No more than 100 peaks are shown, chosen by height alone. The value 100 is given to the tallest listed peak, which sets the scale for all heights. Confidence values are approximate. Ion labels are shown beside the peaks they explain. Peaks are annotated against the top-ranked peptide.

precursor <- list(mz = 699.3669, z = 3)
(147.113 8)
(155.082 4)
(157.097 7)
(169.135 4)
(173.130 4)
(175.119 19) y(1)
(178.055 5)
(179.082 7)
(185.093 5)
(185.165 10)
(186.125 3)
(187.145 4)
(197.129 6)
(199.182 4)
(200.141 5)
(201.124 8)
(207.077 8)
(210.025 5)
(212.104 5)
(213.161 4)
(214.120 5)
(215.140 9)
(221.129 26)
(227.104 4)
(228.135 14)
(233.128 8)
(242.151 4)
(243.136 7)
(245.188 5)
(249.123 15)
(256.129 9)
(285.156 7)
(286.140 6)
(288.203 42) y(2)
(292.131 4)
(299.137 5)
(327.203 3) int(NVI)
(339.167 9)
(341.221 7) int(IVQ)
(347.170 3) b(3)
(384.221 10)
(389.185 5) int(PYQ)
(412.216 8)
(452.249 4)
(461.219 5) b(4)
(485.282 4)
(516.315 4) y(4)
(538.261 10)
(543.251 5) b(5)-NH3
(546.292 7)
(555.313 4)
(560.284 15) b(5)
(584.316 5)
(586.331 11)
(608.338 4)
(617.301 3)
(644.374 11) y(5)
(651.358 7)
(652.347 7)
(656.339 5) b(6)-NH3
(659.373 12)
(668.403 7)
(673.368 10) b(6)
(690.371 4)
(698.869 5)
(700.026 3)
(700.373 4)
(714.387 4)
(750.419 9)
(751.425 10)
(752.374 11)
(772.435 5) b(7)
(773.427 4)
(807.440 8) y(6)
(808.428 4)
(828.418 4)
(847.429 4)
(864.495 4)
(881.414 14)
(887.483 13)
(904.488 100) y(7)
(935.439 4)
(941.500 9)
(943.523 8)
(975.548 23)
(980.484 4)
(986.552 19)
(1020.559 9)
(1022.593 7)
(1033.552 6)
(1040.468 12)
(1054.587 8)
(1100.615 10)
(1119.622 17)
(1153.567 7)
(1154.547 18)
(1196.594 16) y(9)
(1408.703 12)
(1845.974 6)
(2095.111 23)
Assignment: FAQNVIVQYEPYQIDIR
Reliability: 99%
Mods: none; Calculated mass: 2095.0738 Da; Precursor error: +2.4 ppm; Cleavages seen: 12 of 16; From protein: Epsin-5 (ENT5, Q03769); Location: 22-38; Taxon: Saccharomyces cerevisiae; Observed mass: 2095.079 Da; Order not fixed by the main ion series: F1-Q3, Y9-E10, I14-D15

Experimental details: Species listed for the study: Chlamydomonas reinhardtii and Saccharomyces cerevisiae. Sample details: material: cell lysate; medium: full medium with 2% glucose; extract: GFP-Trap co-immunoprecipitation, on-bead tryptic digest. Enzyme used for proteolysis: trypsin. The instrument was Q Exactive HF. The software merged each recognised isotope cluster into one peak at charge 1.